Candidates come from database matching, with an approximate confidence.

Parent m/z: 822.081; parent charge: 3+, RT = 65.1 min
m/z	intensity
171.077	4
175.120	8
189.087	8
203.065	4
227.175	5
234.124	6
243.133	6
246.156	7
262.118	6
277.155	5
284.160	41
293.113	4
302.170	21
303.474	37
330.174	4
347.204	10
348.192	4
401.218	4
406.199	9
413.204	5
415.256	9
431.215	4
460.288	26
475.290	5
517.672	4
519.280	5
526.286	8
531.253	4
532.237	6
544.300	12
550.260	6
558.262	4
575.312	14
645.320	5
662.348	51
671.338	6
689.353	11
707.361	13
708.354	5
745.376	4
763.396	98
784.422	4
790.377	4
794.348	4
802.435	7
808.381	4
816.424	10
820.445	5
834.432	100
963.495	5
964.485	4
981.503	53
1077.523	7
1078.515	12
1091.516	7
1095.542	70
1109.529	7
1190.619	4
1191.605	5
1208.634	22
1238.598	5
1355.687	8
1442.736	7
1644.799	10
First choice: STIIEYLSDSFLNFATSDITAR (near certain)
Intensity explained: 88%; Backbone bonds with an ion: 19 of 21; Species: Drosophila melanogaster
Peak identities:
171.077	4	b2-18
175.120	8	y1
189.087	8	b2
203.065	4	SD internal
227.175	5	II internal
234.124	6	NF-28 internal
243.133	6	IE internal
246.156	7	y2
262.118	6	NF internal
277.155	5	YL internal
284.160	41	b3-18
293.113	4	EY internal
302.170	21	b3
303.474	37	?
330.174	4	y3-17
347.204	10	y3
348.192	4	SFL internal
401.218	4	?
406.199	9	IEY internal
413.204	5	?
415.256	9	b4
431.215	4	?
460.288	26	y4
475.290	5	?
517.672	4	?
519.280	5	IIEY internal
526.286	8	b5-18
531.253	4	?
532.237	6	?
544.300	12	b5
550.260	6	?
558.262	4	?
575.312	14	y5
645.320	5	y6-17
662.348	51	y6
671.338	6	?
689.353	11	b6-18
707.361	13	b6
708.354	5	?
745.376	4	y7-18
763.396	98	y7
784.422	4	?
790.377	4	?
794.348	4	?
802.435	7	b7-18
808.381	4	?
816.424	10	y8-18
820.445	5	b7
834.432	100	y8
963.495	5	y9-18
964.485	4	y9-17
981.503	53	y9
1077.523	7	y10-18
1078.515	12	y10-17
1091.516	7	b10-18
1095.542	70	y10
1109.529	7	b10
1190.619	4	y11-18
1191.605	5	y11-17
1208.634	22	y11
1238.598	5	b11-18
1355.687	8	y12
1442.736	7	y13
1644.799	10	y15

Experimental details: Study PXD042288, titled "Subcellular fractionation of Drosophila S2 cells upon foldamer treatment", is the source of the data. This sample is of Drosophila melanogaster origin. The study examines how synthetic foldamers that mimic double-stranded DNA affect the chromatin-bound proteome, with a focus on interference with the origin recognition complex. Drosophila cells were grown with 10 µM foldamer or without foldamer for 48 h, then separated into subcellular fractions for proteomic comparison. The sample: material: cultured cells; medium: Schneider's Drosophila medium; time: 48 h. The enzyme used for digestion was trypsin. MS2 spectra: HCD, acquired on Q Exactive HF.